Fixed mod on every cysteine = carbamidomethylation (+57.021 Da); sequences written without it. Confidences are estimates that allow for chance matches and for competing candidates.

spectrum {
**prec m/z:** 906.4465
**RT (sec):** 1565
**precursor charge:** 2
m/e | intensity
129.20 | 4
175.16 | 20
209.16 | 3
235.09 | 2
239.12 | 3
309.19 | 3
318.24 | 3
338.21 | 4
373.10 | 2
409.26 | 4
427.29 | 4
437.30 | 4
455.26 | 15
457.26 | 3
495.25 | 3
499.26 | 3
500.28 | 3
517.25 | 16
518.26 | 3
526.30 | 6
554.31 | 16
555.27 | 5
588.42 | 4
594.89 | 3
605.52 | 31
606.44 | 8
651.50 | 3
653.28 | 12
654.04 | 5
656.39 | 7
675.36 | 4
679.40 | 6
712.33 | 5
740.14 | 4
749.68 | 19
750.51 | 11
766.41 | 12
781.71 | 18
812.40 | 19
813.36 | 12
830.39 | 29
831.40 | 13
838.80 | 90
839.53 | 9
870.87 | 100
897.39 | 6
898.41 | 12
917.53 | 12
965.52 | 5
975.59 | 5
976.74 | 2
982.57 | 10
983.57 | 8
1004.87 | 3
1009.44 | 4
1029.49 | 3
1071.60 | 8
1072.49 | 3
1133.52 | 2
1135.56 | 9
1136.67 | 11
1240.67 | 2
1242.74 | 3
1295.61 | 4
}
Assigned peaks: 175.16 [y1], 318.24 [b3], 427.29 [a4], 437.30 [b4-H2O], 455.26 [b4], 499.26 [y4-H2O], 500.28 [y4-NH3], 517.25 [y4], 518.26 [y4 13C], 526.30 [a5], 554.31 [b5], 555.27 [b5 13C], 653.28 [b6], 679.40 [y12++], 766.41 [b7], 812.40 [y7-H2O], 830.39 [y7], 831.40 [y7 13C], 839.53 [a8], 898.41 [p-NH3++], 965.52 [b9-NH3], 982.57 [b9], 983.57 [b9 13C], 1029.49 [y9-NH3], 1240.67 [y11-H2O], 1295.61 [b12]
Shortlist:
  SETHVVITDPTDGERR, probability 0.99
PTMs: none
Molecular formula: C74H122N24O29
Mass error: -1.4 ppm
Bonds covered: 8 of 15
Protein's organism: Mycolicibacterium smegmatis

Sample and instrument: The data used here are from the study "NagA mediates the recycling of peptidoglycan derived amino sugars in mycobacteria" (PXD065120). Material from Mycolicibacterium smegmatis was analysed. Sample details: material: whole cells; medium: Middlebrook 7H9; time: mid-exponential phase (OD600 0.8); genotype: wild type. Peptides were generated by digestion with trypsin. The spectra were recorded on Orbitrap Fusion. Fragments were measured at unit resolution, so match them within 0.5 m/z.